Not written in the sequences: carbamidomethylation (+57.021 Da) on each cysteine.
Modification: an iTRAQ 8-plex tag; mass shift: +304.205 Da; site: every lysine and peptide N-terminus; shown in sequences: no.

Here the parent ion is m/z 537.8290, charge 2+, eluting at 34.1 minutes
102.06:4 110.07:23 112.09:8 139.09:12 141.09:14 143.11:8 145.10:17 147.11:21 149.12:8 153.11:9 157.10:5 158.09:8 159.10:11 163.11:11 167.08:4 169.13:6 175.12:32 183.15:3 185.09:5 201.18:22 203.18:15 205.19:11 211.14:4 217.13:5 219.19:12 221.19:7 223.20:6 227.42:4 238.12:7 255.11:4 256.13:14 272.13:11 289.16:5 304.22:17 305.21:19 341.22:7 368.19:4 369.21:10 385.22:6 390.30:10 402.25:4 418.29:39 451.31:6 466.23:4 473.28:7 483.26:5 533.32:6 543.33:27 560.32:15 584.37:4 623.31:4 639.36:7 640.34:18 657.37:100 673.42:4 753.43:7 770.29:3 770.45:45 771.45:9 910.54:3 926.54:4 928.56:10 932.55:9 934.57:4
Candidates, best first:
- LPSALNR | 99%
Modified residues: only the fixed ones
Formula: C40[13C]7H83N14[15N]O13
Monoisotopic mass: 1073.6500 Da
Precursor error: -6.1 ppm
Explained intensity: 41%
Bond coverage: 6 of 6
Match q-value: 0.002
Protein: CREB regulated transcription coactivator 2 (CRTC2, A0A452FSG8)
Taxon: Capra hircus
Peaks accounted for: y6 at 657.37; b1 at 418.29; y1 at 175.12; y6-NH3 at 640.34; y5 at 560.32; int(PSA) at 256.13; y2-NH3 at 272.13; int(PSAL) at 369.21; immonium R-NH3 at 112.09; y1-NH3 at 158.09; y6-H2O at 639.36; y4 at 473.28; int(PSA-H2O) at 238.12; y3-NH3 at 385.22; int(PSALN) at 483.26; y2 at 289.16; b3-H2O at 584.37; y3 at 402.25; b4 at 673.42

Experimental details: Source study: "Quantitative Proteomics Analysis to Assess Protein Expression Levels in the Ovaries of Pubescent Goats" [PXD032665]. The sample was obtained from Capra hircus. Sample details: strain: Anhui white goat; material: ovary; itraq mix: prepubertal and pubertal ovaries. Enzyme used for proteolysis: trypsin. Measurements were performed with Q Exactive HF as the instrument.